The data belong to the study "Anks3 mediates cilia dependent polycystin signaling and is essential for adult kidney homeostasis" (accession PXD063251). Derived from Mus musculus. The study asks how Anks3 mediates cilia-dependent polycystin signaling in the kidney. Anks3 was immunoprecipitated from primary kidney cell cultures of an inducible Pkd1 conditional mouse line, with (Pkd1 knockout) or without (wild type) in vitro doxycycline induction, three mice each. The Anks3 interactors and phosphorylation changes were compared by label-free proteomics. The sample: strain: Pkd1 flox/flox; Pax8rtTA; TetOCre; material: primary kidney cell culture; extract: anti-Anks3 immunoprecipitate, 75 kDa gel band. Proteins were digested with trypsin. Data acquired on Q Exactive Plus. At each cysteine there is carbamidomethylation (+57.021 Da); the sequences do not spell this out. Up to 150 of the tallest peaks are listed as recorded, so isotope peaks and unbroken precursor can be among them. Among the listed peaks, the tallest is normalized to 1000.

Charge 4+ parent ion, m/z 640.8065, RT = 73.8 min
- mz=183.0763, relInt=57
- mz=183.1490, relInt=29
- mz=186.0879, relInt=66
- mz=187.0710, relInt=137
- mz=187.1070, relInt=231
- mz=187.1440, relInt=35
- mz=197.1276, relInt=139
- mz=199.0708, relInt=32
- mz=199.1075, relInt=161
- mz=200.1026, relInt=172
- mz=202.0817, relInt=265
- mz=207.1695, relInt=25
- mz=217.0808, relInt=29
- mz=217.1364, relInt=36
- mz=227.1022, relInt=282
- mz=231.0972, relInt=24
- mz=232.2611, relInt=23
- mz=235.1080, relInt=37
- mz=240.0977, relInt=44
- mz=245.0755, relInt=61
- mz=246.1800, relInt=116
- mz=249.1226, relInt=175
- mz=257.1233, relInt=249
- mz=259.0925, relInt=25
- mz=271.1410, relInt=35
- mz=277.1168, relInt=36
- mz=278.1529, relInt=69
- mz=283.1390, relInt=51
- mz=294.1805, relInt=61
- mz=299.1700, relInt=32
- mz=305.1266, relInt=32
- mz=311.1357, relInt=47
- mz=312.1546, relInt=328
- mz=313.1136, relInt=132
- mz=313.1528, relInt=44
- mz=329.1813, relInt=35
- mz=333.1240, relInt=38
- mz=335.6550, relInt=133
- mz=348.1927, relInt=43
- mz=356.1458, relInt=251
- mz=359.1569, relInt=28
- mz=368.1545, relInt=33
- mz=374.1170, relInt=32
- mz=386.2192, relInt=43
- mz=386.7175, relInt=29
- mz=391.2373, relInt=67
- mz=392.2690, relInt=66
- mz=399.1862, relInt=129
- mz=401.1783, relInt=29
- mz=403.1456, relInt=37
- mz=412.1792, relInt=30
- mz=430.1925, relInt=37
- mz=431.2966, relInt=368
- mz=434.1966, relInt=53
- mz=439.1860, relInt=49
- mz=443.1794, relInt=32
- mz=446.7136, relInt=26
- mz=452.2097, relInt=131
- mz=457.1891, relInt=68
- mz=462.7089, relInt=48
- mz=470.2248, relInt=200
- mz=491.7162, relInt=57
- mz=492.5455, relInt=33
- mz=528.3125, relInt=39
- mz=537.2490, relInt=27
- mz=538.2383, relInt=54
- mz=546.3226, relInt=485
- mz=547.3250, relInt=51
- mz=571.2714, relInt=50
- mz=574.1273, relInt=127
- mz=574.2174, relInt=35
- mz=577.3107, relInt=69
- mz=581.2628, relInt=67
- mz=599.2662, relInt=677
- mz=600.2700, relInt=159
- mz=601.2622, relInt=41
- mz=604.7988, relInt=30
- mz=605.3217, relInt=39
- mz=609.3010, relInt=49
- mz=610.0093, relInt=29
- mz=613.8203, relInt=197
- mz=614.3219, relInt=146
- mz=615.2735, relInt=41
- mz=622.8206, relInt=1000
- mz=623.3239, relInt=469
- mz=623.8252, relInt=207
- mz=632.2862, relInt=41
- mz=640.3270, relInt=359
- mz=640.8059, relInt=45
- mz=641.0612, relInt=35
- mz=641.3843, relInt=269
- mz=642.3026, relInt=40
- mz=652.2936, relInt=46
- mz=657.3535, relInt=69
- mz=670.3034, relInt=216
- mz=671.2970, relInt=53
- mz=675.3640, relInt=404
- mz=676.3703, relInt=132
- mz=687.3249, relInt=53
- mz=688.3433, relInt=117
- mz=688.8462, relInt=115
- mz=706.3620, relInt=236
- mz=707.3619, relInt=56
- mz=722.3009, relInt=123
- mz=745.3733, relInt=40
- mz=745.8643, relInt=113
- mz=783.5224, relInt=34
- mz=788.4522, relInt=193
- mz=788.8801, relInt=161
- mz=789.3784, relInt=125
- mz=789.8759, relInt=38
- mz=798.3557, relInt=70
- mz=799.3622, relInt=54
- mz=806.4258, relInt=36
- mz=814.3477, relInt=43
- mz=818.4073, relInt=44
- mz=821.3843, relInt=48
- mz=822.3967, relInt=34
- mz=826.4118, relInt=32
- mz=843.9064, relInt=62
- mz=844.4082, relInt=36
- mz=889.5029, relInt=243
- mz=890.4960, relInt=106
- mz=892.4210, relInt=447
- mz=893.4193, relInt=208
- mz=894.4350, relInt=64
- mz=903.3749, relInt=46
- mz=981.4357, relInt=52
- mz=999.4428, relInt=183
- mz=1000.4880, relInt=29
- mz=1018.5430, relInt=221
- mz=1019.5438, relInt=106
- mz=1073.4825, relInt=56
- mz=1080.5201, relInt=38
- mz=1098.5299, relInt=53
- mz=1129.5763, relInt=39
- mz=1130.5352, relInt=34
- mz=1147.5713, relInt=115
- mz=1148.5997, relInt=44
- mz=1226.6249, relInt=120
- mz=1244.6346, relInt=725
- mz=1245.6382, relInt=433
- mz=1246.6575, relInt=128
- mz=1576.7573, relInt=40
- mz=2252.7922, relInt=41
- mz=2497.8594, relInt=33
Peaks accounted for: b2 (187.1070); internal SGG (202.0817); y2 (246.1800); internal PVD (312.1546); y6-H2O++ (329.1813); internal SGGM (333.1240); internal PEE (356.1458); internal SAEA (359.1569); y7-NH3++ (386.2192); y7-NH3++ 13C (386.7175); internal PVDS (399.1862); internal DSAE (403.1456); internal EN[Deamidated]GK (430.1925); y4 (431.2966); internal PEET (457.1891); internal PVDSA (470.2248); y5 (546.3226); y5 13C (547.3250); internal PVDSAE (599.2662); internal PVDSAE 13C (600.2700); y11-H2O++ (613.8203); y11-H2O++ 13C (614.3219); y11++ (622.8206); y11++ 13C (623.3239); y11++ 13C2 (623.8252); parent++++ (640.8059); parent++++ 13C (641.0612); y6-H2O (657.3535); y6 (675.3640); y6 13C (676.3703); y12++ (688.3433); y12++ 13C (688.8462); y14++ (745.3733); y7 (788.4522); y15++ (788.8801); y15++ 13C (789.3784); y15++ 13C2 (789.8759); y16-H2O++ (843.9064); y16-H2O++ 13C (844.4082); y8 (889.5029); y9 (1018.5430); y9 13C (1019.5438); y10-H2O (1129.5763); y10-NH3 (1130.5352); y10 (1147.5713); y11-H2O (1226.6249); y11 (1244.6346); y11 13C (1245.6382); y15 (1576.7573)
Peptide: SVPVDSAEAQSGGMPEETLEN[Deamidated]GKVK
P(correct): 99%
Competing matches: none
Molecular formula: C106H174N28O43S | Error: -1.6 ppm | Share of listed intensity explained: 55% | Bond coverage: 13 of 24 | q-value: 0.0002 | Protein: ATP-dependent RNA helicase DDX18 (Ddx18, Q8K363) | Organism: Mus musculus